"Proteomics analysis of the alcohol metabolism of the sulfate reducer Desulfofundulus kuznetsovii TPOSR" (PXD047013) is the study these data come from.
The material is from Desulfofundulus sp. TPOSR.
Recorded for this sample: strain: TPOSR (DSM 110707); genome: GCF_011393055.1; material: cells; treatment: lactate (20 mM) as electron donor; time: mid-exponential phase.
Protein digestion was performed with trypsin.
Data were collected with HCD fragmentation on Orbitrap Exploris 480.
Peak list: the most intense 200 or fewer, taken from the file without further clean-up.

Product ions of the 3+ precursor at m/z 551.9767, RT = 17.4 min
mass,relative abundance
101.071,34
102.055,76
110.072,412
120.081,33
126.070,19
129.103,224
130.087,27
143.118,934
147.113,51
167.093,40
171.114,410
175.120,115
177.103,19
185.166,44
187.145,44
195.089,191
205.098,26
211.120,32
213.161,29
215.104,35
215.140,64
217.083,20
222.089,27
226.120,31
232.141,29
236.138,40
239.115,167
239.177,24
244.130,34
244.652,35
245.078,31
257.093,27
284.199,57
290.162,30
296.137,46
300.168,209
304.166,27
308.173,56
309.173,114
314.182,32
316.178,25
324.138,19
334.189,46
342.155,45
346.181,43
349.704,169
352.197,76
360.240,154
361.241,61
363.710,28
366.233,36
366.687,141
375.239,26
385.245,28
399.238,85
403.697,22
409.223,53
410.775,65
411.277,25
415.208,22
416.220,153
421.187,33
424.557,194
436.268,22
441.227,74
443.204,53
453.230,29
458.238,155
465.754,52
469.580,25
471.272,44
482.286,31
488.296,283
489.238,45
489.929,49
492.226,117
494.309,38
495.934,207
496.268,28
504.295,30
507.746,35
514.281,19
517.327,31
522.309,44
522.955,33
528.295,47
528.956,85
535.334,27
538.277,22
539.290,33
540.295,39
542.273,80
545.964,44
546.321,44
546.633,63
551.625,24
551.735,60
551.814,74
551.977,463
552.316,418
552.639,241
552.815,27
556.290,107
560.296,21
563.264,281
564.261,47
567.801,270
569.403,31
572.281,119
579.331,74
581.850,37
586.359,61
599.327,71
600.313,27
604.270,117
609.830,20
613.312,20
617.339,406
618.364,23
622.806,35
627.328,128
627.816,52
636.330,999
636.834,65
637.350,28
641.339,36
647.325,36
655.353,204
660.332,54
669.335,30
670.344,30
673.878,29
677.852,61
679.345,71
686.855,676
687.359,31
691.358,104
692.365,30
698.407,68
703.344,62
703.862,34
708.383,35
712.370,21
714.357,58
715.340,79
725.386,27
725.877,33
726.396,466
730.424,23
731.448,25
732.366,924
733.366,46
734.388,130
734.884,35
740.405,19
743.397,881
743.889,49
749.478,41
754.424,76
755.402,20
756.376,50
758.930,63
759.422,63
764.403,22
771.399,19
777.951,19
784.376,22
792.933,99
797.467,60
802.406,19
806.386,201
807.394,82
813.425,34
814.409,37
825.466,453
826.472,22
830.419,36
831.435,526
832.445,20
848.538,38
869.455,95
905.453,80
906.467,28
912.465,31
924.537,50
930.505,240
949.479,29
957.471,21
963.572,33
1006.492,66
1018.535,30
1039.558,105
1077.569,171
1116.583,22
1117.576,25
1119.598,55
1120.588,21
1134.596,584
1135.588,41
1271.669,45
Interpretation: HGLKVTLVDKAAMDR
Posterior probability: 90%
Next best: -
PTMs: none
Elemental formula: C71H124N22O21S
Mass error: +3.1 ppm
Intensity explained: 16%
Backbone bonds with an ion: 13 of 14
Order not fixed by the main ion series: M13-D14
Fragment annotation: 110.07 imm. H, 167.09 a2, 175.12 y1, 195.09 b2, 290.16 b3-H2O, 308.17 b3, 346.18 y6++, 366.23 b7-H2O++, 375.24 b7++, 403.70 y7++, 421.19 y3, 436.27 b4, 453.23 y8++, 482.29 b9++, 492.23 y4, 517.33 b5-H2O, 535.33 b5, 551.98 precursor+++, 552.32 precursor+++ iso1, 560.30 y10++, 563.26 y5, 581.85 b11++, 609.83 y11++, 673.88 y12++, 691.36 y6, 692.37 y6 iso1, 730.42 y13++, 740.41 b14++, 758.93 y14++, 806.39 y7, 807.39 y7 iso1, 848.54 b8, 905.45 y8, 963.57 b9, 1018.54 y9
Apparently also in the isolation window: AVLTHGFVVDEQGRK, 3+, precursor 552.63. Ions: 147.11 y1, 171.11 b2, 284.20 b3, 385.25 b4, 488.30 y4, 522.31 b5, 579.33 b6, 617.34 y5, 726.40 b7, 732.37 y6, 825.47 b8, 831.44 y7, 924.54 b9, 930.51 y8, 1039.56 b10, 1077.57 y9, 1134.60 y10